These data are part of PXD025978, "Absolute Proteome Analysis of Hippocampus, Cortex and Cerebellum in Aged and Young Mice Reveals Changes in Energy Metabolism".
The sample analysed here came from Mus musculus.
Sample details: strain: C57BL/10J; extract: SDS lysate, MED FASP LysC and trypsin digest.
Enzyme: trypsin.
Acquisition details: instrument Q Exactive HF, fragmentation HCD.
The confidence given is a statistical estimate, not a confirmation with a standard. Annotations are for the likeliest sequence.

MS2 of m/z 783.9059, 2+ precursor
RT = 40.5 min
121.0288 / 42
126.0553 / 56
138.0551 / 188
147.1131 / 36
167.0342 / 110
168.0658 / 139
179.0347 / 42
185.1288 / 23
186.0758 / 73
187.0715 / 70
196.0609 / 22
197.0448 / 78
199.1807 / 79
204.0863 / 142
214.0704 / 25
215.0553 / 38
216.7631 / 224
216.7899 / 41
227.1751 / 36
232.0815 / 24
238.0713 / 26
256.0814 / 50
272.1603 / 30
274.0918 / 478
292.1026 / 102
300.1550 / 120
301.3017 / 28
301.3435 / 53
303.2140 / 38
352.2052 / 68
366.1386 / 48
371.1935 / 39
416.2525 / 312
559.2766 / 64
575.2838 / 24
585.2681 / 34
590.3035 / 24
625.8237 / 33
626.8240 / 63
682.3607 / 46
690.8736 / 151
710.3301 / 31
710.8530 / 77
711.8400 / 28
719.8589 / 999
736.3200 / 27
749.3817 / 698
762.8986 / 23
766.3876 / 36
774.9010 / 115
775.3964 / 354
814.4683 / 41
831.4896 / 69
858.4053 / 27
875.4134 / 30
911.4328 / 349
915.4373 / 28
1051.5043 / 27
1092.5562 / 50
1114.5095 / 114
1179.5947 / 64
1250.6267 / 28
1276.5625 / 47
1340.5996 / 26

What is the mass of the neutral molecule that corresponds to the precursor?
It comes to 1565.797 Da, via (m/z − 1.00728) × 2.

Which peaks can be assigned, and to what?
y1 147.11, y2 303.21, y6++ 416.25, y11++ 690.87, b2 187.07, b3 300.16, b4 371.19, b7 736.32, b12++ 710.85, y6-NH3 814.47, y8-NH3 1092.56, y9-NH3 1179.59, y9-NH3++ 590.30, y10-NH3 1250.63, y10-NH3++ 625.82, y11-NH3++ 682.36, a3 272.16, prec-H2O++ 774.90, prec-NH3++ 775.40

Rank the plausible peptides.
GELASYDMQLRRK, confident

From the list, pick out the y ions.
y1, y2, y6 and y11.

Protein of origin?
Isocitrate dehydrogenase [NAD] subunit, mitochondrial (Idh3b, Q91VA7), residues 122 to 134.